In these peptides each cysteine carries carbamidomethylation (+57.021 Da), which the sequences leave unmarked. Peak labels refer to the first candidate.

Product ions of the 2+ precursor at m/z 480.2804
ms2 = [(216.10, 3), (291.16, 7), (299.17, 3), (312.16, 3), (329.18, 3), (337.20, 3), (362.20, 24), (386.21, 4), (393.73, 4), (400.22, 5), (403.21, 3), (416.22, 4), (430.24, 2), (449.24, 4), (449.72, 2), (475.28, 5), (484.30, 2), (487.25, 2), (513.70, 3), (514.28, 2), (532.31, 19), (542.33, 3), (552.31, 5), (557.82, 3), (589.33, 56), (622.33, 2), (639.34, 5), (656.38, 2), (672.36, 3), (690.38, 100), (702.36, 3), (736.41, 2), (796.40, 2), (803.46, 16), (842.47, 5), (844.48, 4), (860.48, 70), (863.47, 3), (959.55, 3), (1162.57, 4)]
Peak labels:
- 291.16: y3 +SGK
- 362.20: y4 +A
- 475.28: y5 +I
- 532.31: y6 +G
- 589.33: y7 +G
- 690.38: y8 +T
- 803.46: y9 +L
- 860.48: y10 +G
- 672.36: y8-H2O
- 842.47: y10-H2O
- 959.55: precursor
- 216.10: internal TGG
- 299.17: internal GGIA
- 329.18: internal GLTG
Proposed peptides:
- VGLTGGIASGK, very strong
Modified residues: none; Share of listed intensity explained: 79%; Organism: Mus musculus; Observed mass: 958.546 Da; Stretches of unproven order: S9-K11

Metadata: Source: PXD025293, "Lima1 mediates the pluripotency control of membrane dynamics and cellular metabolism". Taxon: Mus musculus. The study examines the role of Lima1 in mouse embryos and pluripotent stem cells, including its control by the naive pluripotency circuit and its function in membrane blebbing and mitochondrial energetics. This proteomics dataset identifies potential Lima1 interactors by proximity-dependent biotinylation followed by enrichment of biotinylated peptides. Experimental condition: treatment: proximity-dependent biotinylation of Lima1 interactors; extract: anti-biotin antibody enrichment of biotinylated peptides. Digestion protease: trypsin. Mass spectrometer: timsTOF Pro. Fragment m/z values are singly charged equivalents where a charge could be assigned, and as recorded otherwise.